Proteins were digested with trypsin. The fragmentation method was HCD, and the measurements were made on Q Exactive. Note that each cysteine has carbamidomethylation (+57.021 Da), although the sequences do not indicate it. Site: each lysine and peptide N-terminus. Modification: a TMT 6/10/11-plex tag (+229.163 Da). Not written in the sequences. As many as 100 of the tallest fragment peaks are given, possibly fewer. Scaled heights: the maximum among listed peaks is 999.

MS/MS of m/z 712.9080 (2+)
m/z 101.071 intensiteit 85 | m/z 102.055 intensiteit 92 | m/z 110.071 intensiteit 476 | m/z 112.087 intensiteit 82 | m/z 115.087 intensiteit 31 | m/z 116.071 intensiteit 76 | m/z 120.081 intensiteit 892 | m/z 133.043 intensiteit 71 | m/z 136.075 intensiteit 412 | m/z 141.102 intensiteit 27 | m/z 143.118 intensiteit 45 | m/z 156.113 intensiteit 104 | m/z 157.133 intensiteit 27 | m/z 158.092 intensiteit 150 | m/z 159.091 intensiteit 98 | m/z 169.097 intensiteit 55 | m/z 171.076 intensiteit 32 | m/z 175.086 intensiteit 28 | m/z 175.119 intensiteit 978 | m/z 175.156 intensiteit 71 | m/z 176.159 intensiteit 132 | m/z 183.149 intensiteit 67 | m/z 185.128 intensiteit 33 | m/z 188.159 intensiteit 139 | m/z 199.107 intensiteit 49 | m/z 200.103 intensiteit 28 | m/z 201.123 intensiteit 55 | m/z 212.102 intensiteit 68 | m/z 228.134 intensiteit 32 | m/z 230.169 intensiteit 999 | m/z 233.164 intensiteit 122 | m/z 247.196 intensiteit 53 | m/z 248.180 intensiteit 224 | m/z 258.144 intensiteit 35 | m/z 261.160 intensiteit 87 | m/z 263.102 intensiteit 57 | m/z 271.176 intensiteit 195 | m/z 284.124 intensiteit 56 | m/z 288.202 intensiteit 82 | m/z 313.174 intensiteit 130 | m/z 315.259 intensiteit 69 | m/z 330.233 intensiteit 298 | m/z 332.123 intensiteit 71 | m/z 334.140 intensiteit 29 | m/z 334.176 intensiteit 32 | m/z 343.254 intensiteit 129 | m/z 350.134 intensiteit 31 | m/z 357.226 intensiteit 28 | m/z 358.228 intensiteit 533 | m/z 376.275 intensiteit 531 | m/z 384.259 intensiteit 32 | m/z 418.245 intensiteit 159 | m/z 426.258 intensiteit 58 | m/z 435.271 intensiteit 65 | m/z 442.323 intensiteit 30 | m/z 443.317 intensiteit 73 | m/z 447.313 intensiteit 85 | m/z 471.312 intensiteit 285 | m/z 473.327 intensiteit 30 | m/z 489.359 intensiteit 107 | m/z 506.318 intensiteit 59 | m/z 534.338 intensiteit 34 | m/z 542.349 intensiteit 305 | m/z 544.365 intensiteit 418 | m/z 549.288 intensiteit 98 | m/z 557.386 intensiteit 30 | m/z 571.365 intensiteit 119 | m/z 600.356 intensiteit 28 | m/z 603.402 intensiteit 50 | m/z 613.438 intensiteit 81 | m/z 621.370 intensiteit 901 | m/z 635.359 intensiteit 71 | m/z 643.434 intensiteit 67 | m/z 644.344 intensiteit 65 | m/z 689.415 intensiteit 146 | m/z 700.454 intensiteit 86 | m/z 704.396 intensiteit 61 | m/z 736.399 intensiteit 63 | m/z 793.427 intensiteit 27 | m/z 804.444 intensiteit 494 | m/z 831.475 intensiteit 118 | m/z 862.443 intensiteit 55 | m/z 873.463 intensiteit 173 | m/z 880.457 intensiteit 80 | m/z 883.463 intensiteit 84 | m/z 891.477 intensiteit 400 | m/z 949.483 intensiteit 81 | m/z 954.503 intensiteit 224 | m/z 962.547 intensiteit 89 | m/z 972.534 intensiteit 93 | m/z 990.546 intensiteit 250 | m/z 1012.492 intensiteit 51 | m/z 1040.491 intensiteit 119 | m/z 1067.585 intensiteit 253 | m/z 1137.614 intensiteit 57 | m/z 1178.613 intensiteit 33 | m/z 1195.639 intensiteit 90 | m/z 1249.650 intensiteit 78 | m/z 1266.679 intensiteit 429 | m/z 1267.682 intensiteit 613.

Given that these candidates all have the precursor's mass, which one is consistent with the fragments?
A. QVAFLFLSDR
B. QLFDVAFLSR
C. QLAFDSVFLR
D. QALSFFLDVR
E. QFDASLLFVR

(C)
Matched b and y ions stand at 3 for A, 5 for B, 17 for C, 5 for D and 5 for E.

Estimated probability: 99%
Ion assignments: 101.07 (Q immonium), 112.09 (R-NH3 immonium), 120.08 (F immonium), 157.13 (int(LA-CO)), 158.09 (y_1-NH3+), 175.12 (y_1+), 185.13 (int(LA)), 230.17 (whole tag), 233.16 (int(FL-CO)), 261.16 (int(FL)), 263.10 (int(FD)), 271.18 (y_2-NH3+), 288.20 (y_2+), 330.23 (a_1+), 332.12 (int(FDS-H2O)), 334.14 (int(AFD)), 334.18 (int(SVF)), 350.13 (int(FDS)), 358.23 (b_1+), 418.25 (y_3-NH3+), 435.27 (y_3+), 443.32 (a_2+), 471.31 (b_2+), 534.34 (y_4+), 542.35 (b_3+), 621.37 (y_5+), 689.42 (b_4+), 704.40 (precursor-NH3++), 736.40 (y_6+), 804.44 (b_5+), 873.46 (b_6-H2O+), 883.46 (y_7+), 891.48 (b_6+), 954.50 (y_8+), 962.55 (a_7+), 972.53 (b_7-H2O+), 990.55 (b_7+), 1067.59 (y_9+), 1137.61 (b_8+)